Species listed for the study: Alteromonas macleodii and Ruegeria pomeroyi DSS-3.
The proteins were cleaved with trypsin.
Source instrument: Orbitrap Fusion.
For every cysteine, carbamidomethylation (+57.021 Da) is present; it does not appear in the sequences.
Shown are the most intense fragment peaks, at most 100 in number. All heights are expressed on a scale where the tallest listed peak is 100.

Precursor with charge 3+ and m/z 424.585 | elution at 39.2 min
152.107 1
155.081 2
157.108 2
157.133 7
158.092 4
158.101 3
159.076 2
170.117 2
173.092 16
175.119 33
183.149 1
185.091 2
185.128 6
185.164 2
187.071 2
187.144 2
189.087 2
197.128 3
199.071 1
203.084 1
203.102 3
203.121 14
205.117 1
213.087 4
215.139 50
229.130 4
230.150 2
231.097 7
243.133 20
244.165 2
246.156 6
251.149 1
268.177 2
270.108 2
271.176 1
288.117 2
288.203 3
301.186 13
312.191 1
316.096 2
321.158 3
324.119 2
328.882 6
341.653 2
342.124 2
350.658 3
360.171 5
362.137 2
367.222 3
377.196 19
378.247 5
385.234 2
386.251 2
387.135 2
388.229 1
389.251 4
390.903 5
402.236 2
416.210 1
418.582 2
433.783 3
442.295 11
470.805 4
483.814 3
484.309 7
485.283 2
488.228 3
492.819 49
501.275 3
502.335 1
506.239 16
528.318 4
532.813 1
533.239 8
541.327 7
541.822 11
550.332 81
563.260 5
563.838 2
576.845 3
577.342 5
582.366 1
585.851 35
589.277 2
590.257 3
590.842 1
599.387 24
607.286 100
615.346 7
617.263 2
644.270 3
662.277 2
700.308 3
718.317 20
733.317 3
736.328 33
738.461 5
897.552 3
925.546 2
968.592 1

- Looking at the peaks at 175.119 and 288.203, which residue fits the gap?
  The interval measures 113.084 and matches leucine or isoleucine (L/I), residue mass 113.084.

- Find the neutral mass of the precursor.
  A neutral mass of 1270.733 Da follows from (m/z − 1.00728) × 3.

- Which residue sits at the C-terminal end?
  Arginine, symbol R.

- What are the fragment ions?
  175.119 = y1+, 288.203 = y2+, 389.251 = y3+, 502.335 = y4+, 599.387 = y5+, 378.247 = y6++, 442.295 = y7++, 492.819 = y8++, 328.882 = y8+++, 550.332 = y9++, 367.222 = y9+++, 585.851 = y10++, 390.903 = y10+++, 173.092 = b2+, 288.117 = b3+, 157.108 = y1-H2O+, 158.092 = y1-NH3+, 271.176 = y2-NH3+, 582.366 = y5-NH3+, 738.461 = y6-NH3+, 433.783 = y7-NH3++, 483.814 = y8-H2O++, 484.309 = y8-NH3++, 541.327 = y9-H2O++, 541.822 = y9-NH3++, 576.845 = y10-H2O++, 577.342 = y10-NH3++, 155.081 = b2-H2O+, 270.108 = b3-H2O+, 377.196 = b7-NH3++, 418.582 = parent-H2O+++, 159.076 = int(AD-CO), 187.071 = int(AD), 187.144 = int(LT-CO), 197.128 = int(LT-H2O), 215.139 = int(LT), 230.150 = int(TK), 312.191 = int(PLT), 386.251 = int(TKR), 416.210 = int(ADTK), 501.275 = int(DTKR)

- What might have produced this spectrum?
  TADTKRPLTLR
Certainty: 99%